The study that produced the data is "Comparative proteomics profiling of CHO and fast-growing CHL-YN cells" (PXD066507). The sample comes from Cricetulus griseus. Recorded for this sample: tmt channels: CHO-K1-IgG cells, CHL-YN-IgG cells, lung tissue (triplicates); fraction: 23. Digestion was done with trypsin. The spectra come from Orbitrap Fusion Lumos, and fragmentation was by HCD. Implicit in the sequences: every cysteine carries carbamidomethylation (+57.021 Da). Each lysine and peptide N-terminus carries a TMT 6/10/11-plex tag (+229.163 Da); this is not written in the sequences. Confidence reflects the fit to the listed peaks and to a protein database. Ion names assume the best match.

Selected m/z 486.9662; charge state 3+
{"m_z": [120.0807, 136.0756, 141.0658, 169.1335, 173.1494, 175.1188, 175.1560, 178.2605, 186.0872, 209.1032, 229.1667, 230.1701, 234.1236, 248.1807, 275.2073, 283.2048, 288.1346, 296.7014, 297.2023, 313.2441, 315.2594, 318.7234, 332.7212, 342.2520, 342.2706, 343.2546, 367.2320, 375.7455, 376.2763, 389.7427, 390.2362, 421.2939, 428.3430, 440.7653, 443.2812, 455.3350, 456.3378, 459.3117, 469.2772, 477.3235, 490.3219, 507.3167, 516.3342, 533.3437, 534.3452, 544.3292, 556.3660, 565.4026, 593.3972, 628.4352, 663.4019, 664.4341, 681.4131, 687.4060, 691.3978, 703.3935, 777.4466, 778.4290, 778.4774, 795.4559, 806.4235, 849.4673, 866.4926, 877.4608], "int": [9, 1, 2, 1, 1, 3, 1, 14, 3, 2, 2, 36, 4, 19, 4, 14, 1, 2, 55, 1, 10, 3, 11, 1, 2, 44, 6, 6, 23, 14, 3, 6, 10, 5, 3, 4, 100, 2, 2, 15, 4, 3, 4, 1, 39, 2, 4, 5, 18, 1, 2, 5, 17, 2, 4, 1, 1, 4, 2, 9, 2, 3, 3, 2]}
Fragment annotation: 376.2763 y1 | 477.3235 y2 | 534.3452 y3 | 681.4131 y4 | 795.4559 y5 | 866.4926 y6 | 343.2546 b1 | 456.3378 b2 | 593.3972 b3 | 297.2023 b3^2 | 664.4341 b4 | 332.7212 b4^2 | 778.4774 b5 | 389.7427 b5^2 | 459.3117 y2-H2O | 516.3342 y3-H2O | 663.4019 y4-H2O | 777.4466 y5-H2O | 778.4290 y5-NH3 | 849.4673 y6-NH3 | 315.2594 a1 | 428.3430 a2 | 565.4026 a3 | 186.0872 internal AN | 209.1032 internal HA | 120.0807 F immonium | 230.1701 whole tag
ID: LIHANFGTK 99%
PTMs: only the fixed ones | Precursor error: +0.5 ppm | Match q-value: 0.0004 | Order taken from the database: none